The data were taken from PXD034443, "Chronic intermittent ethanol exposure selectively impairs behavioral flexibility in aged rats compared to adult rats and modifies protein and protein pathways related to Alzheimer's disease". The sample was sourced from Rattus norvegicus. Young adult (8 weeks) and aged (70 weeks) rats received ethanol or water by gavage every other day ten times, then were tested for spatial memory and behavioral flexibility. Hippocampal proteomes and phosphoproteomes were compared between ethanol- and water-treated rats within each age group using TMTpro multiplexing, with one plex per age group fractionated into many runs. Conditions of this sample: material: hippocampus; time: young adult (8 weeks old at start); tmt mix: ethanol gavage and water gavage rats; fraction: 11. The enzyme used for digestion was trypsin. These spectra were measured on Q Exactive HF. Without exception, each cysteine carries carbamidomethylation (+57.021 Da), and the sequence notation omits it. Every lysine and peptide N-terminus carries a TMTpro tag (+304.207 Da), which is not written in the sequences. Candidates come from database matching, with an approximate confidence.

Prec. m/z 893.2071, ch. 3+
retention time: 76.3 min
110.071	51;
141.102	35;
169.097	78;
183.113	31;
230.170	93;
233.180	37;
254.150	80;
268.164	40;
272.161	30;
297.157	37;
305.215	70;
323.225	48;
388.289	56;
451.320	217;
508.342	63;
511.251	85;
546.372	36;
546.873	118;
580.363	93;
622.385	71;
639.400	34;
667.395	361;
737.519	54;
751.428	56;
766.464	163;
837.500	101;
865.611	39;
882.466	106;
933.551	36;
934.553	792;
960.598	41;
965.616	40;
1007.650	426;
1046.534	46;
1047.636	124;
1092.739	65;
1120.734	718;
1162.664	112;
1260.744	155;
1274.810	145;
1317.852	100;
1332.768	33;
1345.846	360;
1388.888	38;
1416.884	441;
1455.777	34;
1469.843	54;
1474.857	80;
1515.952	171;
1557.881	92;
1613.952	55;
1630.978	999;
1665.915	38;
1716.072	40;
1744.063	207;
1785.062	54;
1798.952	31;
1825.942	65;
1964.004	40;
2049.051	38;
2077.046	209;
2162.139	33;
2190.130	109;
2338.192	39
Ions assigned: 451.320 -> y(1) +K, 580.363 -> y(2) +E, 667.395 -> y(3) +S, 766.464 -> y(4) +V, 837.500 -> y(5) +A, 934.553 -> y(6) +P, 1047.636 -> y(7) +L, 1162.664 -> y(8) +D, 1332.768 -> y(10) +AV, 1557.881 -> y(13) +PGA, 737.519 -> b(1) +K, 1007.650 -> b(4) +GVN, 1120.734 -> b(5) +L, 1274.810 -> b(7) +PG, 1345.846 -> b(8) +A, 1416.884 -> b(9) +A, 1515.952 -> b(10) +V, 1630.978 -> b(11) +D, 1744.063 -> b(12) +L, 1613.952 -> b(11)-NH3, 865.611 -> a(3), 1092.739 -> a(5), 1317.852 -> a(8), 1388.888 -> a(9), 1716.072 -> a(12), 141.102 -> PA-CO internal, 169.097 -> PA internal, 268.164 -> LPG internal, 297.157 -> PGAA internal, 511.251 -> PGAAVD internal, 305.215 -> whole tag
Sequence: KGVNLPGAAVDLPAVSEK (confident)
Monoisotopic mass: 2676.5996 Da
Mass error: -0.0 ppm
Bonds covered: 14 of 17
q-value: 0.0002
Measured neutral mass: 2676.599 Da